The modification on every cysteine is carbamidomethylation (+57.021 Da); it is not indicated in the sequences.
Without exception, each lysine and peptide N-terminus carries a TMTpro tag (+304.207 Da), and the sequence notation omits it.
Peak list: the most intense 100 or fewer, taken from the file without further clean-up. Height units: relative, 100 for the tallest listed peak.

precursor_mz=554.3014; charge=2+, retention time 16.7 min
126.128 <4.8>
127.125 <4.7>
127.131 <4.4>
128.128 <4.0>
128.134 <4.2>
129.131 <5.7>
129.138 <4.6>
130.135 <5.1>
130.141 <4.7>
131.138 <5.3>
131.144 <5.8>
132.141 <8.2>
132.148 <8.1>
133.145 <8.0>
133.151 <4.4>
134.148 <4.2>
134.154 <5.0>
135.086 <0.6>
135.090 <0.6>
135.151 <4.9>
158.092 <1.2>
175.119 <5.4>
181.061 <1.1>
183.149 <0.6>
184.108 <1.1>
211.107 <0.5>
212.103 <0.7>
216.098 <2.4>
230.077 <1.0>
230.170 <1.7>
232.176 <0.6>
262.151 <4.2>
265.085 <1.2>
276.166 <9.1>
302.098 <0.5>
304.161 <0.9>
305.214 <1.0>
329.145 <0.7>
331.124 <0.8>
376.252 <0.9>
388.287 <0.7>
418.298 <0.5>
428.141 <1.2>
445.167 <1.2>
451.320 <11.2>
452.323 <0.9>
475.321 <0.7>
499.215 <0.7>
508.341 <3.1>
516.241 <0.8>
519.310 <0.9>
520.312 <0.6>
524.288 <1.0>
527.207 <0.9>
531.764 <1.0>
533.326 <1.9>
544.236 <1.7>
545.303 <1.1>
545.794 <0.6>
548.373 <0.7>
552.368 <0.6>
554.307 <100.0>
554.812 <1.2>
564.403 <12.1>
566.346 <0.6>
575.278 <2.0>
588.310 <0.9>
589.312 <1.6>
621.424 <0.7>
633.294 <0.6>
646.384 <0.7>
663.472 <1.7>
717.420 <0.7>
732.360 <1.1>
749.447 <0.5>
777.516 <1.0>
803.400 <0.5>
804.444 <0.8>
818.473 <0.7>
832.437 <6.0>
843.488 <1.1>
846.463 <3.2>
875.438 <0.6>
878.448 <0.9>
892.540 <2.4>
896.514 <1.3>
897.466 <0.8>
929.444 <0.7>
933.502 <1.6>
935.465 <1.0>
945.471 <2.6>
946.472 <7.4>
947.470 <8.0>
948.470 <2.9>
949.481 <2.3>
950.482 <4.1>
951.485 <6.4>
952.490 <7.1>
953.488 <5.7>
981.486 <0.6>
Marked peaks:
| m/z | ion |
|---|---|
| 175.119 | y1 +R |
| 276.166 | y2 +T |
| 575.278 | y5 +SPD |
| 418.298 | b1 +I |
| 533.326 | b2 +D |
| 832.437 | b5 +SPD |
| 158.092 | y1-NH3 |
| 804.444 | a5 |
| 545.794 | precursor-NH3(2+) |
| 305.214 | intact tag |
| 126.128 | tag reporter |
| 127.125 | tag reporter |
| 127.131 | tag reporter |
| 128.128 | tag reporter |
| 128.134 | tag reporter |
| 129.131 | tag reporter |
| 129.138 | tag reporter |
| 130.135 | tag reporter |
| 130.141 | tag reporter |
| 131.138 | tag reporter |
| 131.144 | tag reporter |
| 132.141 | tag reporter |
| 132.148 | tag reporter |
| 133.145 | tag reporter |
| 133.151 | tag reporter |
| 134.148 | tag reporter |
| 134.154 | tag reporter |
| 135.151 | tag reporter |
Proposed peptide: IDSPDTR (0.95)
Mods: only the fixed ones
Theoretical neutral mass: 1106.5892 Da
Mass error: -0.9 ppm
Share of listed intensity explained: 35%
Cleavages seen: 4 of 6
Taxon: Mus musculus
Measured neutral mass: 1106.588 Da
Residues the ladder does not order: S3-D5

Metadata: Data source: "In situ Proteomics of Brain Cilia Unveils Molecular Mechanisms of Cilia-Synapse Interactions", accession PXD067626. This one is from Mus musculus. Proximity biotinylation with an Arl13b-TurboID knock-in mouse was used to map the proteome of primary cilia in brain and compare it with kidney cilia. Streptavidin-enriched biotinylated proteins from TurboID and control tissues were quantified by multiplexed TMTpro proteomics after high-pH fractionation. The protease used was trypsin. Fragmentation | HCD.